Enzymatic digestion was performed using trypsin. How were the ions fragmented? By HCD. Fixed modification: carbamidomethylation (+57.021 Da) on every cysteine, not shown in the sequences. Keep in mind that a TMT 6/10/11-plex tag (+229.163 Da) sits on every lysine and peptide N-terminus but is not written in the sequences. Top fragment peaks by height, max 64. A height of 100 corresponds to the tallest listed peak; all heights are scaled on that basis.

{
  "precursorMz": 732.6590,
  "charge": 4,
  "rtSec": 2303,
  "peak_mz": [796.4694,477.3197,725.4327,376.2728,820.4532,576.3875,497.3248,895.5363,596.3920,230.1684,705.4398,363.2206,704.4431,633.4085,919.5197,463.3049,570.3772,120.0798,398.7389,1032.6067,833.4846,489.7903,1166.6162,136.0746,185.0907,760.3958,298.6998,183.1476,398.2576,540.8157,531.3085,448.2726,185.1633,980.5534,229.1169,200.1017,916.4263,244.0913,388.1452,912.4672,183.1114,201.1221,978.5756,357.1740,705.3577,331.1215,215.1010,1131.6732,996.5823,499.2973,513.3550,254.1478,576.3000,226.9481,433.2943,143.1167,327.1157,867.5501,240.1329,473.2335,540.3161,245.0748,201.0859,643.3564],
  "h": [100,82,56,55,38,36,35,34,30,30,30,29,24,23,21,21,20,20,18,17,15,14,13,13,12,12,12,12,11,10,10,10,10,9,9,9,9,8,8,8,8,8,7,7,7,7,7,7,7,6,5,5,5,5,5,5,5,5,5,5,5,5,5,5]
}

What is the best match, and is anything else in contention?
PAVVEAVTTAGSQDIQVLVDEVTK, secure

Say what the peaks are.
y1 376.27 | y2 477.32 | y3 576.39 | y5 820.45 | y6 919.52 | y7 1032.61 | y8 1131.67 | y20^2 1166.62 | b2 398.26 | b3 497.32 | b4 596.39 | b5 725.43 | b6 796.47 | b7 895.54 | b8 996.58 | b8-H2O 978.58 | VT-H2O internal 183.11 | EA internal 201.09 | VT internal 201.12 | VD internal 215.10 | VE internal 229.12 | QD internal 244.09 | DE internal 245.07 | SQD internal 331.12 | QDI internal 357.17 | GSQD internal 388.15 | tag ion 230.17